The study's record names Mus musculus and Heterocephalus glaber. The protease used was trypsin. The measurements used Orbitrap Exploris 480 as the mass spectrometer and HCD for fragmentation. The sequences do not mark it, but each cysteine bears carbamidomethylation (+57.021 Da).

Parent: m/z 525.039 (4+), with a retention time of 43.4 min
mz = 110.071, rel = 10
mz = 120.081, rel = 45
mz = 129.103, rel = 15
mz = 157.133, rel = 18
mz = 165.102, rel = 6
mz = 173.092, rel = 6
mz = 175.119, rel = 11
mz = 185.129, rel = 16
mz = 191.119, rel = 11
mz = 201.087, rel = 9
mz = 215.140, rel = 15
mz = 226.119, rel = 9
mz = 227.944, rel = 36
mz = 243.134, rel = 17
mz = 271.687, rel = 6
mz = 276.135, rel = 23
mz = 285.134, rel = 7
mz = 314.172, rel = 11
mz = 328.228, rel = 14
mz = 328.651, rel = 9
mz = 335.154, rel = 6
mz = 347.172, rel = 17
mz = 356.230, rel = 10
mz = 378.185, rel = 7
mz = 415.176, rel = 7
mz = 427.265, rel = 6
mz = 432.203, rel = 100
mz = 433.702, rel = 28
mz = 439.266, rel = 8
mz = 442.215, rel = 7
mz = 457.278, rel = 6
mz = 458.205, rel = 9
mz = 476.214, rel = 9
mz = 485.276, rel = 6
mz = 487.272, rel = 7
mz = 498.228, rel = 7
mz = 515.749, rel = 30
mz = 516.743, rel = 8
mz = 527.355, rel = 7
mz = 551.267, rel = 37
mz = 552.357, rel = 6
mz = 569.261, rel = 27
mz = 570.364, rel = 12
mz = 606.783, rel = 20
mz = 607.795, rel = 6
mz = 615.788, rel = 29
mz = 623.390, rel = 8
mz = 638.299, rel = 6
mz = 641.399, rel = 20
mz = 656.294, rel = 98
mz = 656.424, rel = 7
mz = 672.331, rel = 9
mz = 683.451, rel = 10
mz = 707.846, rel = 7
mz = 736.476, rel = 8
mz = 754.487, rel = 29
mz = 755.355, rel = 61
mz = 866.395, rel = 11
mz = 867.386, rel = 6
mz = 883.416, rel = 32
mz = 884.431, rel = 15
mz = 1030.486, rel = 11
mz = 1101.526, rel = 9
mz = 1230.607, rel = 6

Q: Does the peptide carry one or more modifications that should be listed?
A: The answer is no.

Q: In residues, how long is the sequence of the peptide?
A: 18 residues in total.

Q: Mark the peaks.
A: 175.119: y(1) +R, 335.154: y(2) +C, 432.203: y(3) +P, 569.261: y(4) +H, 285.134: y(4)++, 656.294: y(5) +S, 328.651: y(5)++, 755.355: y(6) +V, 378.185: y(6)++, 883.416: y(7) +Q, 442.215: y(7)++, 1030.486: y(8) +F, 515.749: y(8)++, 1101.526: y(9) +A, 551.267: y(9)++, 615.788: y(10)++ +E, 672.331: y(11)++ +L, 707.846: y(12)++ +A, 356.230: b(3) +INK, 457.278: b(4) +T, 570.364: b(5) +L, 683.451: b(6) +L, 754.487: b(7) +A, 415.176: y(3)-NH3, 866.395: y(7)-NH3, 433.702: y(7)-NH3++, 606.783: y(10)-H2O++, 439.266: b(4)-H2O, 736.476: b(7)-H2O, 157.133: internal LA-CO, 173.092: internal EA-CO, 185.129: internal LA, 201.087: internal EA, 215.140: internal TL, 243.134: internal LE, 276.135: internal FQ, 314.172: internal ALE, 347.172: internal AFQ, 476.214: internal EAFQ, 110.071: immonium H, 120.081: immonium F

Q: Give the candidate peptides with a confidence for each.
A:
1) INKTLLALEAFQVSHPCR (99%)